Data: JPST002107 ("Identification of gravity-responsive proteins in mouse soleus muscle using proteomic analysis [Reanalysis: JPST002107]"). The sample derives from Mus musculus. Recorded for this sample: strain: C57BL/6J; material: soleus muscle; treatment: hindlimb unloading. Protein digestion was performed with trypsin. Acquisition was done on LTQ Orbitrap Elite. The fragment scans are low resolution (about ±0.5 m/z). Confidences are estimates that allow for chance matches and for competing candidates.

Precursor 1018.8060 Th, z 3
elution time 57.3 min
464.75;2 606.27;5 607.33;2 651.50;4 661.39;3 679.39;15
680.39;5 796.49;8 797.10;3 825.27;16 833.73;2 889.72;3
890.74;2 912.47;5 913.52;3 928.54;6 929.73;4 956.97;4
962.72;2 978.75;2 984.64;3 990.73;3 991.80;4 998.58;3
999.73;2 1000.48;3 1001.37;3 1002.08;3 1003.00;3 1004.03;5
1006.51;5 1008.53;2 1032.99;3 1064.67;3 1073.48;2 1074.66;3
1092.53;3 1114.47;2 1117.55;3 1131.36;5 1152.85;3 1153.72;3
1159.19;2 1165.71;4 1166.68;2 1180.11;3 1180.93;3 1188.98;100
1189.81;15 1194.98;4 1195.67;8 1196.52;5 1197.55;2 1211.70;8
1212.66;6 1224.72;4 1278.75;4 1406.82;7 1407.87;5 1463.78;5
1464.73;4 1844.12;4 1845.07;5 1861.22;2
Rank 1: unassigned
Measured neutral mass: 3053.396 Da